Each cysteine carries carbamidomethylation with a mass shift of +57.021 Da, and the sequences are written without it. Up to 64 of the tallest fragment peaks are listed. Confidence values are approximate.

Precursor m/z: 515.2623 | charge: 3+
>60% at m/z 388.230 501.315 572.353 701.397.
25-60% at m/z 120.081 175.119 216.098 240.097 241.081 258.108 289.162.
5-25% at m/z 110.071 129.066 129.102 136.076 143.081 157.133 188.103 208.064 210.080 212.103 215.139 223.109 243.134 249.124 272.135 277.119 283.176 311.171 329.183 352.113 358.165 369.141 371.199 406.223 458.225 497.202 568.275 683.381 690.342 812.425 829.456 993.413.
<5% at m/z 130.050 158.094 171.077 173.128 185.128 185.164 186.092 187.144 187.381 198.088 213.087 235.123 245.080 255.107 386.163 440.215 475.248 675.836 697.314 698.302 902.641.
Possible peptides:
#1 NTLEQEQEALVNR	99%
Molecular formula: C63H106N20O25
Monoisotopic mass: 1542.7638 Da
Matched intensity: 68%
Backbone bonds with an ion: 10 of 12
Source protein: Coiled-coil domain-containing protein 6 (CCDC6, Q16204)
Location: 204-216
Taxon: Homo sapiens
Measured neutral mass: 1542.765 Da
Residues the ladder does not order: N1-T2, Q5-E6
Peak labels: 175.119 (y1); 289.162 (y2); 388.230 (y3); 501.315 (y4); 572.353 (y5); 701.397 (y6); 829.456 (y7); 216.098 (b2); 329.183 (b3); 458.225 (b4); 158.094 (y1-NH3); 272.135 (y2-NH3); 683.381 (y6-H2O); 812.425 (y7-NH3); 406.223 (y7-H2O(2+)); 198.088 (b2-H2O); 311.171 (b3-H2O); 440.215 (b4-H2O); 568.275 (b5-H2O); 697.314 (b6-H2O); 698.302 (b6-NH3); 188.103 (a2); 157.133 (internal AL-CO); 185.128 (internal AL); 187.144 (internal TL-CO); 215.139 (internal TL); 240.097 (internal EQ-H2O); 243.134 (internal LE); 258.108 (internal EQ)

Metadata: The sample derives from Homo sapiens. The technique used to fragment the peptides was HCD.